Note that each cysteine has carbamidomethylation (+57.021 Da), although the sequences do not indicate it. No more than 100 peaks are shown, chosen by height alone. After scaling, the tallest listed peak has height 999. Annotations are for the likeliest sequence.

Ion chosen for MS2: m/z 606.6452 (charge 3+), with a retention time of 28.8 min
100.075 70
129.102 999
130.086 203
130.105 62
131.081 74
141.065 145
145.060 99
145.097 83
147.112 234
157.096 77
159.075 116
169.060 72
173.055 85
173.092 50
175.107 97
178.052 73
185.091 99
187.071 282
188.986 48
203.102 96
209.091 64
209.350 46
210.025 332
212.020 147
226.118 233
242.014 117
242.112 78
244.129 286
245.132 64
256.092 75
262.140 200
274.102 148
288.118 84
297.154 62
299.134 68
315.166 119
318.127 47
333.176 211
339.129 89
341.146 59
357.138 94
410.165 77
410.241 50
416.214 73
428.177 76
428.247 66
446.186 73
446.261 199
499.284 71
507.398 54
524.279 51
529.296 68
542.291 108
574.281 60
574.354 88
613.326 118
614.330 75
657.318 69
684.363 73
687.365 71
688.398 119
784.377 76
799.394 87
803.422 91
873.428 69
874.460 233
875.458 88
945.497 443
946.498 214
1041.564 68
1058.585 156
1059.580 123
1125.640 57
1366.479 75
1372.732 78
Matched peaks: {"129.102": "y1-H2O", "945.497": "y9", "244.129": "y2-H2O", "187.071": "b2", "147.112": "y1", "874.460": "y8", "946.498": "y9+i", "333.176": "y3", "130.086": "y1-NH3", "262.140": "y2", "446.261": "y4", "1058.585": "y10", "274.102": "int N(+0.98)GT", "1059.580": "y10+i", "315.166": "y3-H2O", "688.398": "y6", "159.075": "a2", "185.091": "int TT-H2O", "145.060": "int N(+0.98)G-CO", "175.107": "int TT-CO", "203.102": "int TT", "803.422": "y7", "574.354": "y5", "875.458": "y8+i", "173.055": "int N(+0.98)G", "288.118": "int TAD", "145.097": "int TA-CO", "1372.732": "y13", "428.177": "b5-H2O", "256.092": "int N(+0.98)GT-H2O", "446.186": "b5", "416.214": "int TADK", "169.060": "b2-H2O", "873.428": "b9", "1041.564": "y10-NH3", "428.247": "y4-H2O", "245.132": "y2-H2O+i", "130.105": "y1-H2O+i", "173.092": "int TA"}
Suggested sequence: AN(+0.98)GTTADKIAADNKLADK (95%)
Modified residues: deamidation on N2 | Formula: C75H128N22O30 | Monoisotopic mass: 1816.9167 Da | Precursor mass error: -1.6 ppm | Matched intensity: 66% | Bond coverage: 12 of 17 | Protein match: Immunoglobulin G-binding protein A (spa, P38507) | Protein positions: 429-446 | Species: Staphylococcus aureus | Order taken from the database: A1-N2, G3-T5, A6-K8

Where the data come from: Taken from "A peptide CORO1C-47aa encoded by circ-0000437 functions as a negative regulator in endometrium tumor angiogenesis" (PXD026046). Species of origin: Homo sapiens. Protein digestion was performed with trypsin. Instrument used: LTQ Orbitrap Elite. Fragmentation used: HCD.